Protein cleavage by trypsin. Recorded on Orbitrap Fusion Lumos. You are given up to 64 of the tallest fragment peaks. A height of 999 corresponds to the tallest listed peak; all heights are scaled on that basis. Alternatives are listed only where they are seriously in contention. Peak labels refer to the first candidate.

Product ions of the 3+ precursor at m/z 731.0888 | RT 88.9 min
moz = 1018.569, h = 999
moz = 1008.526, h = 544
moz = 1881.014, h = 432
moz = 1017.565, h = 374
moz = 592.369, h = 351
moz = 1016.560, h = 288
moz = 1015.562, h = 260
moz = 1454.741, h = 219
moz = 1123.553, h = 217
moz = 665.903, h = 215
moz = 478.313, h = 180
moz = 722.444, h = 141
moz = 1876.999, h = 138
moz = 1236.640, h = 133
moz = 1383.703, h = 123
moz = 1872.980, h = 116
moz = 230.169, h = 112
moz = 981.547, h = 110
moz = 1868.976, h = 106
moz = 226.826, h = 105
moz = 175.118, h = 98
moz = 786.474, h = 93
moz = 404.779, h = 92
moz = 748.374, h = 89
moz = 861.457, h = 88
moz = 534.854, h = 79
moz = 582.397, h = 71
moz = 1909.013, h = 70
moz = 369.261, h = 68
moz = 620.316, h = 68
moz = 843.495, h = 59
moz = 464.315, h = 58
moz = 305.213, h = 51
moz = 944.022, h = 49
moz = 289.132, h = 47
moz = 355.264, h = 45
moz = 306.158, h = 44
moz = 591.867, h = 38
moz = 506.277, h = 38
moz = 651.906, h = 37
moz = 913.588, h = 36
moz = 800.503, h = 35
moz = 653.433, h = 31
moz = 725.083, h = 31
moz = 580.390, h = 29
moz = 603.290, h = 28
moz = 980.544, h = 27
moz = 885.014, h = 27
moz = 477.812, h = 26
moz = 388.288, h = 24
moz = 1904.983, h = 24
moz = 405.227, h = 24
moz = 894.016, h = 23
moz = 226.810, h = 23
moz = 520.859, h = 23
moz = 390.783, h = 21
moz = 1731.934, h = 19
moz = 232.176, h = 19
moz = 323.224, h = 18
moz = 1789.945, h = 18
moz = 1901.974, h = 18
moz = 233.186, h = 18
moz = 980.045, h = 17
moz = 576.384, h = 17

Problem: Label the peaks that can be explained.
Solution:
- y1, 175.118
- y2, 306.158
- y3, 405.227
- y4, 506.277
- y5, 620.316
- y6, 748.374
- y7, 861.457
- y8, 1008.526
- y9, 1123.553
- y10, 1236.640
- y11, 1383.703
- y12, 1454.741
- b1 2+, 369.261
- b2 2+, 404.779
- b3 2+, 478.313
- b4 2+, 534.854
- b5 2+, 592.369
- b6 2+, 665.903
- b7 2+, 722.444
- b8 2+, 786.474
- b9 2+, 843.495
- b10 2+, 894.016
- y2-NH3, 289.132
- y5-NH3, 603.290
- b10-H2O 2+, 885.014
- p-H2O 3+, 725.083
- whole tag, 305.213

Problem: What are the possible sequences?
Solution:
- [+304.2071]-K[+304.2071]AFIDFLQNTVMR 0.99

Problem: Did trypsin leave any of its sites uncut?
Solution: Yes, 1: after K1.